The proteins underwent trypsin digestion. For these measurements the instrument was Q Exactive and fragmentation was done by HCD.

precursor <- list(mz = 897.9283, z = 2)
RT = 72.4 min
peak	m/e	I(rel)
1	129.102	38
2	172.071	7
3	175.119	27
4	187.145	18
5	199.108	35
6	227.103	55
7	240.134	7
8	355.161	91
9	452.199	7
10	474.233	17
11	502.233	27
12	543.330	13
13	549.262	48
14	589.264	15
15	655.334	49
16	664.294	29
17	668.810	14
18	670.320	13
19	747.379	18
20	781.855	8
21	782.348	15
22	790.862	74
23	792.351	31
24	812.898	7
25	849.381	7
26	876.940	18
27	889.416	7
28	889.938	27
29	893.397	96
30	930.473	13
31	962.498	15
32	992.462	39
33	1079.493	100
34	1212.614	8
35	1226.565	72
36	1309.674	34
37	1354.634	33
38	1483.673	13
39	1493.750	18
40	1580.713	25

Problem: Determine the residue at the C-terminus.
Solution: Arginine, i.e. R.

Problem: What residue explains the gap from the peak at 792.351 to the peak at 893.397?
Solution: Between the peaks lies a gap of 101.046, matching threonine (T), for which the residue mass is 101.048.

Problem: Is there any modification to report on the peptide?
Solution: No, none to report.

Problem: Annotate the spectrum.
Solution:
ion	m/z
y1	175.119
a2	187.145
int. TP	199.108
int. PE	227.103
int. PEQ	355.161
int. PEQF	502.233
y5	549.262
int. PEQFS	589.264
y6	664.294
y12-H2O^2+	668.810
y14-H2O^2+	781.855
y14-NH3^2+	782.348
y14^2+	790.862
y7	792.351
parent-NH3^2+	889.416
y8	893.397
y9	992.462
y10	1079.493
y11	1226.565
y12	1354.634
y13	1483.673
y14	1580.713

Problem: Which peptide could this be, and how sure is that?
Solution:
1. LTPEQFSVTQDSGTER (prob. 99%)